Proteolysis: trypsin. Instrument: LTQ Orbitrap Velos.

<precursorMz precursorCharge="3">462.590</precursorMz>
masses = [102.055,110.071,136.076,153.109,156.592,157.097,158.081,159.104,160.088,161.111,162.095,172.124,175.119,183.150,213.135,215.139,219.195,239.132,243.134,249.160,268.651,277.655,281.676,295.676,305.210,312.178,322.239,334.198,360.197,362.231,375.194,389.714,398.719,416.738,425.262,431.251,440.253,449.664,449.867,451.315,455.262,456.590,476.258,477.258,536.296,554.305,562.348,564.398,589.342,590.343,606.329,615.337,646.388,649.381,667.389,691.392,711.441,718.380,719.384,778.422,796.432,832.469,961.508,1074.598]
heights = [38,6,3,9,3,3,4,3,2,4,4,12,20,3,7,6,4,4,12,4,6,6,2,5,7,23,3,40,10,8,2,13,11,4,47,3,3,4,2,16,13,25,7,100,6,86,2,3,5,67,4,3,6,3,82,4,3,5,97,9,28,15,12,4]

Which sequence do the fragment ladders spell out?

Precursor m/z = 462.590, charge = 3+, neutral mass = 1384.748 Da.

Reading from the C-terminal end, the y series starts at water plus a proton (19.018):
y1 175.119: +156.101 = R
y2 312.178: +137.059 = H
y3 425.262: +113.084 = L/I
y4 554.305: +129.043 = E
y5 667.389: +113.084 = L/I
y6 796.432: +129.043 = E
Step from the final y ion to the whole peptide (MH+): 589.32 = a stretch that the mass alone does not identify

b series, N-terminal residue first, counted from a proton (1.007):
b1 362.231: +361.224 = G with the terminal +304.21
b2 477.258: +115.027 = D
b3 590.343: +113.085 = L/I
b4 719.384: +129.041 = E
b5 832.469: +113.085 = L/I
b6 961.508: +129.039 = E
b7 1074.598: +113.090 = L/I
(MH+ - H2O) less the final b ion: 293.15 = a gap, perhaps H + R

The match is (+304.21)-GDLELELHR (calculated mass 1384.762 Da). Note that the steps do not separate L from I.

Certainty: 90%
Peak labels: 102.055 -> immonium E, 110.071 -> immonium H, 156.592 -> y2++, 175.119 -> y1, 213.135 -> y3++, 215.139 -> int(LE-CO), 243.134 -> int(LE), 268.651 -> y4-H2O++, 277.655 -> y4++, 305.210 -> whole tag, 312.178 -> y2, 334.198 -> y5++, 362.231 -> b1, 389.714 -> y6-H2O++, 398.719 -> y6++, 425.262 -> y3, 455.262 -> y7++, 456.590 -> parent-H2O+++, 477.258 -> b2, 536.296 -> y4-H2O, 554.305 -> y4, 562.348 -> a3, 590.343 -> b3, 606.329 -> b8++, 649.381 -> y5-H2O, 667.389 -> y5, 691.392 -> a4, 719.384 -> b4, 778.422 -> y6-H2O, 796.432 -> y6, 832.469 -> b5, 961.508 -> b6, 1074.598 -> b7